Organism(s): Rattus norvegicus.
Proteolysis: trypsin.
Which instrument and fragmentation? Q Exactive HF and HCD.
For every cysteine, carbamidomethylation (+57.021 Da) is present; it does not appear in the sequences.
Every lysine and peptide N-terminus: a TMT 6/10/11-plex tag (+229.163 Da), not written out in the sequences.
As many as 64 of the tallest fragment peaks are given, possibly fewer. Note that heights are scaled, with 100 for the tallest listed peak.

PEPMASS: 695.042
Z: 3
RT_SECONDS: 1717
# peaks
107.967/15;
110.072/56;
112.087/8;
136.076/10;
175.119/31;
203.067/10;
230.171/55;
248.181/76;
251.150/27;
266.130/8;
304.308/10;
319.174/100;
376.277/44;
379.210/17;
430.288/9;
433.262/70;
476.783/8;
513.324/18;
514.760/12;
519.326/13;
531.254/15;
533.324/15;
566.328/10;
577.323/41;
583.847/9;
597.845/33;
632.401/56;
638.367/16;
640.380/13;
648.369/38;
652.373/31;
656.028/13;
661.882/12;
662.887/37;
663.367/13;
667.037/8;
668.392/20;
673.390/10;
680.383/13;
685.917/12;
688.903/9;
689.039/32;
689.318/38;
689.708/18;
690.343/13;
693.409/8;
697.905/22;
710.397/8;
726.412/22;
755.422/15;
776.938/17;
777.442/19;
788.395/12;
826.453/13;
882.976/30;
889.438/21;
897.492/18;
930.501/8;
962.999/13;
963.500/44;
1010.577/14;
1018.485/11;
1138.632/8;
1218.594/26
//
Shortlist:
#1 YKN(deam)SLETVGTPDSGR, almost certain, 98%
Mods: deamidation on N3
Theoretical neutral mass: 2082.0999 Da
Intensity explained: 45%
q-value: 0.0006
Protein match: Synaptotagmin-7 (Syt7, Q62747)
Observed mass: 2082.104 Da
Residues the ladder does not order: Y1-N3, P11-D12, S13-G14
Matched peaks: 112.087 [Imm-R-NH3], 136.076 [Imm-Y], 175.119 [y1], 230.171 [cleaved tag], 266.130 [y5++], 319.174 [y3], 433.262 [b3++], 476.783 [b4++], 531.254 [y5], 533.324 [b5++], 597.845 [b6++], 648.369 [b7++], 688.903 [b8-H2O++], 689.039 [p-H2O+++], 689.318 [y7], 697.905 [b8++], 726.412 [b9++], 776.938 [b10++], 777.442 [b10++ 13C], 788.395 [y8], 882.976 [b12++], 889.438 [y9], 1018.485 [y10], 1218.594 [y12]